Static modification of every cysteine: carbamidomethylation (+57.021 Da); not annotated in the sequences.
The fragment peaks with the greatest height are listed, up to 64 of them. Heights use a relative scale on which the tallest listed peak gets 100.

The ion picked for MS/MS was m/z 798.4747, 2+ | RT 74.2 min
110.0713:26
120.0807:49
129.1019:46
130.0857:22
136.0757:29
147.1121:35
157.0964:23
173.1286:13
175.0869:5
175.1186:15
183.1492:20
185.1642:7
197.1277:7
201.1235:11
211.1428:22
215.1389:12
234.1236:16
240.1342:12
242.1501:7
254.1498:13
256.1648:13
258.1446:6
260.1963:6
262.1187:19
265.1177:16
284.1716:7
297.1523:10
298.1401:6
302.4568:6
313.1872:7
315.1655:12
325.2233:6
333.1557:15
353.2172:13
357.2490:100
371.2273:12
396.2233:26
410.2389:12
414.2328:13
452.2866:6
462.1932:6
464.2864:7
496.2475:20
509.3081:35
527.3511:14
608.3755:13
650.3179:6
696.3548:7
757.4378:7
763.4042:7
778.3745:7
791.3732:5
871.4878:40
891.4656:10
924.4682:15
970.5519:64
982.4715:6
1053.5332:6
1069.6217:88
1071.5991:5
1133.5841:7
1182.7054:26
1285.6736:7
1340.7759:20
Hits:
1) GVVGTIVVNTEGIPIK: high, 99%
Chemical formula: C72H126N18O22 | Precursor mass error: +3.4 ppm | Protein match: Dynein light chain roadblock (100117753, A0A7M7LTS1) | Residues: 17-32 | Precursor neutral mass: 1594.935 Da
Ions assigned: [(357.2490, "y3"), (1069.6217, "y10"), (970.5519, "y9"), (129.1019, "a2"), (871.4878, "y8"), (509.3081, "b6-H2O"), (147.1121, "y1"), (396.2233, "b5-H2O"), (1182.7054, "y11"), (157.0964, "b2"), (130.0857, "y1-NH3"), (211.1428, "IP internal"), (183.1492, "IP-CO internal"), (1340.7759, "y13"), (527.3511, "y5"), (256.1648, "b3"), (414.2328, "b5"), (608.3755, "b7-H2O"), (215.1389, "TI internal"), (371.2273, "VGTI internal"), (240.1342, "VGT-H2O internal"), (315.1655, "VNT internal"), (297.1523, "VNT-H2O internal"), (197.1277, "TI-H2O internal"), (757.4378, "y7"), (313.1872, "b4"), (260.1963, "y2"), (258.1446, "VGT internal")]

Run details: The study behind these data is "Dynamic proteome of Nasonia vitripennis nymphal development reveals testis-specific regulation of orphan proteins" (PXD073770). The sample analysed here came from Nasonia vitripennis. Enzymatic digestion was performed using trypsin. Acquired on Q Exactive HF.